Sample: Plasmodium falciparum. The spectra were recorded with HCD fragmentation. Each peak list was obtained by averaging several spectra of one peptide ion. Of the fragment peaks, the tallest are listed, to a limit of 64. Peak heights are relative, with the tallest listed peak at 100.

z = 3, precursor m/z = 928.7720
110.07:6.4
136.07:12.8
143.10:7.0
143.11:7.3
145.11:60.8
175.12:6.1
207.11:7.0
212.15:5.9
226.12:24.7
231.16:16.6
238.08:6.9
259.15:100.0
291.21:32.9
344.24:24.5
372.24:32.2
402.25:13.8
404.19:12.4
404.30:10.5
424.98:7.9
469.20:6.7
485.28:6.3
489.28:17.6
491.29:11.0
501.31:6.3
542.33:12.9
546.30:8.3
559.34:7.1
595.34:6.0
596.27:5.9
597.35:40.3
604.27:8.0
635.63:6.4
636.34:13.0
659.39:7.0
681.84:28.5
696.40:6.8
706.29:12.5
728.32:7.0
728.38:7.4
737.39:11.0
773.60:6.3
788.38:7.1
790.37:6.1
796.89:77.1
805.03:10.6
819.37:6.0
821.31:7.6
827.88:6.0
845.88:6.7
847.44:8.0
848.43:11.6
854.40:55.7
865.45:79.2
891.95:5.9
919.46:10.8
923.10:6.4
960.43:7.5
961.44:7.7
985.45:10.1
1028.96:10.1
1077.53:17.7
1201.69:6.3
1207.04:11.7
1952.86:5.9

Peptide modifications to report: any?
Yes, it is modified: an iTRAQ 4-plex tag on the N-terminus.

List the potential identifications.
[iTRAQ4plex]-NIPQMSFDDTEREPDQTFSLNR
How sure: 99%
Alternatives: none

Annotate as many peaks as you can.
145.11: cleaved tag, 175.12: y1, 226.12: internal PQ, 231.16: a1, 259.15: b1, 344.24: a2, 372.24: b2, 402.25: y3, 489.28: y4, 597.35: b4, 636.34: y5, 681.84: y11++, 706.29: internal PQMSFD, 728.38: b5, 737.39: y6, 788.38: y13-NH3++, 796.89: y13++, 805.03: y20+++, 845.88: b13-NH3++, 847.44: y7-H2O, 848.43: y7-NH3, 854.40: b13++, 865.45: y7, 923.10: p-NH3+++, 960.43: b15++, 985.45: y16++, 1028.96: y17++, 1207.04: y20++, 1952.86: y16-NH3